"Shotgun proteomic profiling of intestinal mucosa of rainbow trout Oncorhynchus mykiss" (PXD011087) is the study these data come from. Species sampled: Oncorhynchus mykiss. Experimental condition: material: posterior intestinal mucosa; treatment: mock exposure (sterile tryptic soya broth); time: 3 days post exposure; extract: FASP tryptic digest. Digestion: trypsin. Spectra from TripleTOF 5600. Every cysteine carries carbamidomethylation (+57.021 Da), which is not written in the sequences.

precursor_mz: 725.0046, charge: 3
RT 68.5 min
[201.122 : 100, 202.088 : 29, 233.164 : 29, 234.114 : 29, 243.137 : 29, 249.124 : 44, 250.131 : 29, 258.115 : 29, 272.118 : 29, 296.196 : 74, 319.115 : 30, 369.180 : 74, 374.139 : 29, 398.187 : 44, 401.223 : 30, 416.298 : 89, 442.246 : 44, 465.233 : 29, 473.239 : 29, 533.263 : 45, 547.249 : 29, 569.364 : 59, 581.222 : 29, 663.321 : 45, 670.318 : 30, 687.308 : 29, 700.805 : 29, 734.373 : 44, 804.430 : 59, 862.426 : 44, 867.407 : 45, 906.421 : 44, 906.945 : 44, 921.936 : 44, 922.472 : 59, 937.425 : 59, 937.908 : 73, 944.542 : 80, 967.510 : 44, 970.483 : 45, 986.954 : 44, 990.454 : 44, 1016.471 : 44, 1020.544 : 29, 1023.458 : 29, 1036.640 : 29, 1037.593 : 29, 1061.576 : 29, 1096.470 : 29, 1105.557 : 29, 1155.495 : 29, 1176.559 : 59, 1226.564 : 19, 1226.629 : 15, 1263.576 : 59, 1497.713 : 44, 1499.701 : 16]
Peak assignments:
804.430: y6
1176.559: y9 +WAD
1263.576: y10 +S
1497.713: y12 +PH
937.425: y15++ +TDC
986.954: y16++ +V
201.122: b2 +SL
Peptide call: SLVTDCPHSWADCVIWAR - very likely, 90%
Elemental formula: C95H141N27O28S2
Precursor error: +1.8 ppm
Matched intensity: 18%
Residues the ladder does not order: S1-L2, T4-C6, P7-H8, W10-D12, C13-R18